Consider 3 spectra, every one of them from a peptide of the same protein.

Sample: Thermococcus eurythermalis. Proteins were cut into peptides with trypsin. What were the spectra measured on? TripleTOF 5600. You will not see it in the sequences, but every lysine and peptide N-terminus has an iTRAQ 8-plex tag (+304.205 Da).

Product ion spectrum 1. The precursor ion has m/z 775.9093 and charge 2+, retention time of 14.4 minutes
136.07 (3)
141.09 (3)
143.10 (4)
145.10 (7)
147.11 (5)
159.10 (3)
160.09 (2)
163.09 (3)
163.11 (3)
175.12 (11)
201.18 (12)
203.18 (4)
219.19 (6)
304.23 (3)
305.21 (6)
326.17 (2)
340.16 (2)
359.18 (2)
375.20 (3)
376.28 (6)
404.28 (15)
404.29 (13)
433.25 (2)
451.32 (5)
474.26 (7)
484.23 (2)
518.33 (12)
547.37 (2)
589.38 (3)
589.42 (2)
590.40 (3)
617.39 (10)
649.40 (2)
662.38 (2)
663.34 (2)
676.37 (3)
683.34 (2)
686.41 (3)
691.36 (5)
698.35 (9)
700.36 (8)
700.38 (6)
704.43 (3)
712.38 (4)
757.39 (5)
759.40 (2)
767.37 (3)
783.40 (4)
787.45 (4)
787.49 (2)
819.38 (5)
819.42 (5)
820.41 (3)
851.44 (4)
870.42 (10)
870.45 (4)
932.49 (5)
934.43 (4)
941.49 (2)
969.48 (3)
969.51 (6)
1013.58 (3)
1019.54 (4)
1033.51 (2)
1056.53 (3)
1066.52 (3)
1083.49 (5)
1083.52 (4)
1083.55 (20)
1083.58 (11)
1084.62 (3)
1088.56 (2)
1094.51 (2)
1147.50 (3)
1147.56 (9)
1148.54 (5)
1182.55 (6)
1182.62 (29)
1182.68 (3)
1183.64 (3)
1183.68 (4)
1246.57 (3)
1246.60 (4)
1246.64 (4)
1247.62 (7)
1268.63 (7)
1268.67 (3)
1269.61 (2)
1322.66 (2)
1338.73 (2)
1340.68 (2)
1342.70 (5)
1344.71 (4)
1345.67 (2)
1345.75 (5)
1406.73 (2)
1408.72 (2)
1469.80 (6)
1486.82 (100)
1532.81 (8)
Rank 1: VNVSM[Oxidation]PEVAER
Reliability: very high, 99%
Not ruled out: n/a
Marked peaks: {"175.12": "y1", "305.21": "tag ion", "375.20": "y3", "376.28": "a1", "404.28": "b1", "474.26": "y4", "518.33": "b2", "617.39": "b3", "683.34": "y6-NH3", "686.41": "b4-H2O", "700.36": "y6", "704.43": "b4", "783.40": "y7-CH4SO", "934.43": "y8", "1033.51": "y9", "1147.56": "y10"}

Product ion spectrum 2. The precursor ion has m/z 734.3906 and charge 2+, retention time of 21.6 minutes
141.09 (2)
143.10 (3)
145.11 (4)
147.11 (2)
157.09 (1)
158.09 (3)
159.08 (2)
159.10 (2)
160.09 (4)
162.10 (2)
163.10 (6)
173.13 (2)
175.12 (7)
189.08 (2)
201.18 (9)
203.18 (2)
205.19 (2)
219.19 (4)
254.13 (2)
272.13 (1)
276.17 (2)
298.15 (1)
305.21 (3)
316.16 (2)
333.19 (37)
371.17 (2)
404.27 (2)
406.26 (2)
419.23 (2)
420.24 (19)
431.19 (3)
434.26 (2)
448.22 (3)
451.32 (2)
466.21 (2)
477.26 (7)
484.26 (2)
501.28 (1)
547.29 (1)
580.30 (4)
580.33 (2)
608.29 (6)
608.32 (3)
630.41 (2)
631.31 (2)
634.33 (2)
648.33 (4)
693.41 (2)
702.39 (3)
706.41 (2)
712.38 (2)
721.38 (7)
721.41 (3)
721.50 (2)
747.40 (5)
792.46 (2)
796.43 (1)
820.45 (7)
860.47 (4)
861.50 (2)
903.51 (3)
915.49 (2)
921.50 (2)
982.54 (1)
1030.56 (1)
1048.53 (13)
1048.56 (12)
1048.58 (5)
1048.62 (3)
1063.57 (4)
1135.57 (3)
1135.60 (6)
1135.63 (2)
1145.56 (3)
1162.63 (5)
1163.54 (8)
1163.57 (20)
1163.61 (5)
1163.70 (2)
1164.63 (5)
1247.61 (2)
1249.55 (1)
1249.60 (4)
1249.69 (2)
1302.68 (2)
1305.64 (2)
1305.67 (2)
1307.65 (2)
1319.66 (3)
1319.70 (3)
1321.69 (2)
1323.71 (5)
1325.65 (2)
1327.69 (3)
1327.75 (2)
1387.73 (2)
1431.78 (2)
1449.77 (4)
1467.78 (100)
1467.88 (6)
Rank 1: DGMLVTVDGTR
Reliability: very high, 99%
Not ruled out: n/a
Marked peaks: {"158.09": "y1-NH3", "175.12": "y1", "276.17": "y2", "305.21": "tag ion", "316.16": "y3-NH3", "333.19": "y3", "420.24": "b1", "431.19": "y4-NH3", "448.22": "y4", "477.26": "b2", "547.29": "y5", "580.30": "a3", "631.31": "y6-NH3", "648.33": "y6", "721.38": "b4", "747.40": "y7", "792.46": "a5", "820.45": "b5", "860.47": "y8", "903.51": "b6-H2O", "921.50": "b6", "1048.53": "y10", "1135.60": "b8", "1467.78": "precursor"}

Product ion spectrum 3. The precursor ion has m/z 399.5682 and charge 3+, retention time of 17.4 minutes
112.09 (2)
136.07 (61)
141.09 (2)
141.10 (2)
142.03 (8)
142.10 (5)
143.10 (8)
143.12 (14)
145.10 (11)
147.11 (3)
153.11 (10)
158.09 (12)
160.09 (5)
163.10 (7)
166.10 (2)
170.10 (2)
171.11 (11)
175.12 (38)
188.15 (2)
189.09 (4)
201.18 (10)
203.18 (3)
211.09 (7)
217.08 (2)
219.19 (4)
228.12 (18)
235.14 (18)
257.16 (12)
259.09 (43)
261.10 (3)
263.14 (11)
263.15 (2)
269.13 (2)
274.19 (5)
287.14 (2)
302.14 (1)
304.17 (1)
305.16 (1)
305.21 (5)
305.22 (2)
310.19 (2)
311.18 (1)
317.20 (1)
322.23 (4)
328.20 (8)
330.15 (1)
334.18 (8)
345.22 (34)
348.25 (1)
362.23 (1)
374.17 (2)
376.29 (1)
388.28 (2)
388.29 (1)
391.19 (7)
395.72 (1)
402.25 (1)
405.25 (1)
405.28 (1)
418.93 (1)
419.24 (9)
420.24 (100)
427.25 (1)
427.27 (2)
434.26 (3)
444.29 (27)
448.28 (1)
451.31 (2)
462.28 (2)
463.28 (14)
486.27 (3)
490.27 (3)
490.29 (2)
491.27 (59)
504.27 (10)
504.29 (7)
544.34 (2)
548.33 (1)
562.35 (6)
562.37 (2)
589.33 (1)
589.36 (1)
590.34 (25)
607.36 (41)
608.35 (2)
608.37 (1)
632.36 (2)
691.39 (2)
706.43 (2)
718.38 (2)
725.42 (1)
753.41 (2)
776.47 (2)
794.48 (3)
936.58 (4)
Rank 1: DAVYVAVR
Reliability: very high, 99%
Not ruled out: n/a
Marked peaks: {"112.09": "imm R-NH3", "136.07": "imm Y", "143.12": "AV-CO internal", "158.09": "y1-NH3", "171.11": "AV internal", "175.12": "y1", "235.14": "VY-CO internal", "257.16": "y2-NH3", "263.14": "VY internal", "274.19": "y2", "328.20": "y3-NH3", "345.22": "y3", "420.24": "b1", "427.27": "y4-NH3", "444.29": "y4", "463.28": "a2", "491.27": "b2", "562.35": "a3", "590.34": "b3", "607.36": "y5", "706.43": "y6", "753.41": "b4"}

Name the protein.
Phosphoenolpyruvate synthase (TEU_06000, A0A097QTV2).

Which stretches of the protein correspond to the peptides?
DAVYVAVR (121-128), DGMLVTVDGTR (442-452), VNVSMPEVAER (492-502).

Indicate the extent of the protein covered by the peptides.
Coverage 4% (30/784 residues).